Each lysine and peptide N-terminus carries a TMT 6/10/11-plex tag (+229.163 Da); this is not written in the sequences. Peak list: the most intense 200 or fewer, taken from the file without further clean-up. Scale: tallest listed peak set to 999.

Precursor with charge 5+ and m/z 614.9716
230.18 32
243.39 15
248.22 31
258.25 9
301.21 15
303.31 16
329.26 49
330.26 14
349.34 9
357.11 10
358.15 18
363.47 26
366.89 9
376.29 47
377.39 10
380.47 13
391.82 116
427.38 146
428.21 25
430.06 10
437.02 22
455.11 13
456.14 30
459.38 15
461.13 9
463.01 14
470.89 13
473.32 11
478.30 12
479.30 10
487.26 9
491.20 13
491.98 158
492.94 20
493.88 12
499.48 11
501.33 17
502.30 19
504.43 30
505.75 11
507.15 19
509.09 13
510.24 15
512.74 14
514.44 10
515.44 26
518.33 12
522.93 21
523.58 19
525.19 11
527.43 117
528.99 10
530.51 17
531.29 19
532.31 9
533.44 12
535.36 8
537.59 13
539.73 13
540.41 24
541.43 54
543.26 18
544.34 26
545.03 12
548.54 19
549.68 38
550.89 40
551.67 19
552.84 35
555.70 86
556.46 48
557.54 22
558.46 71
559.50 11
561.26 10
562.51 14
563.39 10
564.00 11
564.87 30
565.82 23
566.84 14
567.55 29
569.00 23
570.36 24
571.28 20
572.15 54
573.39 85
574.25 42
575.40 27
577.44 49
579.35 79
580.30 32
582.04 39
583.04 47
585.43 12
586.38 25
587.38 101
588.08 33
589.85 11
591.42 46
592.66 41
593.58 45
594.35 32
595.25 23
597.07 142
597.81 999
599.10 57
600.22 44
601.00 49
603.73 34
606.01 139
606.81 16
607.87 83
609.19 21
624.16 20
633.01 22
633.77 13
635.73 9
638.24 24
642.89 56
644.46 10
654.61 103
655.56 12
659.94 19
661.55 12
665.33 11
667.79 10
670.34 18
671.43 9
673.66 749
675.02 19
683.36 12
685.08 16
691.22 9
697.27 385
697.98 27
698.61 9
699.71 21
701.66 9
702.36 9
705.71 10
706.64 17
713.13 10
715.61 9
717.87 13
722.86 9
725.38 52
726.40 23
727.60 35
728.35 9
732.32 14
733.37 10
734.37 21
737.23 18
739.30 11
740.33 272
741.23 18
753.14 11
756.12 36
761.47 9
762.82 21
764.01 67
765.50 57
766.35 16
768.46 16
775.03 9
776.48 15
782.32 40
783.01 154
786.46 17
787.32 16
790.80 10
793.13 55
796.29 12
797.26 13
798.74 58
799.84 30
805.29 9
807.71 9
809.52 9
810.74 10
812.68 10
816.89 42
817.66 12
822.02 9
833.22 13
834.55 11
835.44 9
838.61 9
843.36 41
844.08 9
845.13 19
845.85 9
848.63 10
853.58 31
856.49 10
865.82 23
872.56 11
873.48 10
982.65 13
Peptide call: VPADLGAEAGLQQLLGALRELPRPK (prob. 98%)
Chemical formula: C132[13C]8H238N36[15N]2O38 | Share of listed intensity explained: 27% | Bonds covered: 8 of 24 | From protein: Sepiapterin reductase (SPR, P35270) | Residues: 66-90 | Organism: Homo sapiens | Measured neutral mass: 3069.822 Da
Assignments:
m/z 673.66: y16³⁺
m/z 697.27: y17³⁺
m/z 491.98: b8²⁺
m/z 783.01: y20³⁺
m/z 427.38: b7²⁺
m/z 527.43: b9²⁺
m/z 391.82: b6²⁺
m/z 654.61: y15³⁺
m/z 725.38: b5
m/z 329.26: b1
m/z 376.29: y1
m/z 377.39: y1 iso1

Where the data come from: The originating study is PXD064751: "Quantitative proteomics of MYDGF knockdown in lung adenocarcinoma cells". Material from Homo sapiens was analysed. The study examines which biological processes MYDGF regulates in lung cells, following its identification as a candidate regulator in EGFR wild-type lung adenocarcinoma. Cells from a normal lung fibroblast line, an EGFR wild-type and an EGFR-mutant adenocarcinoma line were treated with control or MYDGF siRNA and compared by TMT 6-plex proteomics. All six runs are strong cation exchange fractions of one pooled TMT mix. Protein in TEABC, TCEP reduction, MMTS alkylation, trypsin digestion, TMT 6-plex labelling and pooling; SCX fractionation then nano reversed-phase C18 LC-MS/MS on an Orbitrap Fusion Lumos. Enzyme used for proteolysis: trypsin. Recorded with CID fragmentation (instrument: Orbitrap Fusion Lumos). Fragment m/z values are accurate only to about 0.5.